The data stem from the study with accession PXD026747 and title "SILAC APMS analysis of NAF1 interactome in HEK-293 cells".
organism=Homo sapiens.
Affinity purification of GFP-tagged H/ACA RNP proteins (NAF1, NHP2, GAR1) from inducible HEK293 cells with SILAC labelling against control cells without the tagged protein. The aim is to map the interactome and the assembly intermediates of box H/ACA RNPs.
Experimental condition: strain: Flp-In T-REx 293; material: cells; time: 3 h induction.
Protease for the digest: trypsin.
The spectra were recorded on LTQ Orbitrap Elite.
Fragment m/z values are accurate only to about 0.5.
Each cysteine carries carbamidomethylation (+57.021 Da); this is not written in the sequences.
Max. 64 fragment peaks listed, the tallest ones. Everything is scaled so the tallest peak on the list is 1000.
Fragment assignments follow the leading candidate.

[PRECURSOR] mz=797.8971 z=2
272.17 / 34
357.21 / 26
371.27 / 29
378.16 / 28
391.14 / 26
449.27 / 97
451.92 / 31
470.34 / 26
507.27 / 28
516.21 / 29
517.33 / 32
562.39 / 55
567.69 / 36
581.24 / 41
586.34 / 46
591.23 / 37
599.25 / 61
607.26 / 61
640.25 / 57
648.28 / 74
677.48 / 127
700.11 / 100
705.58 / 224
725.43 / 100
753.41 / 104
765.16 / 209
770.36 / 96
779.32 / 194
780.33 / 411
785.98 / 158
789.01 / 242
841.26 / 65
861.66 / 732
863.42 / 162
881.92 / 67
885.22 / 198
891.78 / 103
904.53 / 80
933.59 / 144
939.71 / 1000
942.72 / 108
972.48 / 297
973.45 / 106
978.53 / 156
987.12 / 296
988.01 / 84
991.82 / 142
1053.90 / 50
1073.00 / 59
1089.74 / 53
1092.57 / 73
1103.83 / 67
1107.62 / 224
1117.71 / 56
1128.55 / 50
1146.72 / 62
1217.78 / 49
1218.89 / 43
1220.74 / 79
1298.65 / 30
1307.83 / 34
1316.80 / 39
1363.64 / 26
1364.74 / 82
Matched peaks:
y3 +VQK[Label:2H(4)]: 378.16
y4 +A: 449.27
y5 +I: 562.39
y6 +D: 677.48
y7 +W: 863.42
y8 +D: 978.53
y9 +E: 1107.62
y10 +L: 1220.74
y11 +S: 1307.83
y12 +G: 1364.74
b12: 1316.80
b4-H2O: 357.21
b5-H2O: 470.34
b6-H2O: 599.25
b10-H2O: 1128.55
b12-H2O: 1298.65
prec-H2O(2+): 789.01
Proposed sequence: TEGSLEDWDIAVQK[Label:2H(4)] (confidence 0.99)
Modifications: a SILAC label on K14
Molecular formula: C69H103[2H]4N17O26
Error: -1.7 ppm
Backbone bonds with an ion: 11 of 13
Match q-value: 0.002
Protein: Spliceosome associated factor 3, U4/U6 recycling protein (SART3, Q15020)
Position in protein: 555-568
Organism: Homo sapiens
Residues whose order the peaks leave open: T1-E2, Q13-K14